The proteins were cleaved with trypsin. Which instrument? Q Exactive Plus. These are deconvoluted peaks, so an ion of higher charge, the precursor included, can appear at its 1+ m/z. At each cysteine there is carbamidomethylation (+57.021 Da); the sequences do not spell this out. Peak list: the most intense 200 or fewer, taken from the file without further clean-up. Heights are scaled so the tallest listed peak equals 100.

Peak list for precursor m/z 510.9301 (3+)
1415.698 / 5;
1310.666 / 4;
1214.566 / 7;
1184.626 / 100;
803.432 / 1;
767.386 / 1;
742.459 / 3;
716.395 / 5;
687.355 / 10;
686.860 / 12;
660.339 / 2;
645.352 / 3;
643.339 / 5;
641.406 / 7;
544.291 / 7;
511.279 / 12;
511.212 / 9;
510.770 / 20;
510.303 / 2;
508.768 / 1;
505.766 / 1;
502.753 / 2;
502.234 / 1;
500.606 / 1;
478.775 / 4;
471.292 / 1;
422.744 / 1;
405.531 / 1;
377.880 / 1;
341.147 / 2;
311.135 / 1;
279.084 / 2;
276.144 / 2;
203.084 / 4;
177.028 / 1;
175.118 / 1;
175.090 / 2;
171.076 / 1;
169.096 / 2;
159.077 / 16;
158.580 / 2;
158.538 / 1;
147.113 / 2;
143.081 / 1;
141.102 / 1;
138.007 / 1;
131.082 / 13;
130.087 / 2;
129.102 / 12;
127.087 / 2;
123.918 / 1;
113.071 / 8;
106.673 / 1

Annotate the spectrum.
y1-H2O 129.102, y1-NH3 130.087, a2 131.082, internal PA-CO 141.102, y1 147.113, b2 159.077, internal PA 169.096, internal PAGD 341.147, y8++ 422.744, y10++ 508.768, y11++ 544.291, y13++ 643.339, y6 645.352, y14++ 686.860, y14++ 13C 687.355, y7 716.395, y12 1184.626, b13 1214.566

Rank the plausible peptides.
GTSTPAGDKAEAQAVK, confident, 99%

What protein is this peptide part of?
3-oxoacyl-[acyl-carrier-protein] synthase 2 (fabF, P0AAI7), residues 305 to 320.

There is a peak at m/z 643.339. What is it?
m/z 643.339 = y13++; the last 13 residues (TPAGDKAEAQAVK), charge 2+.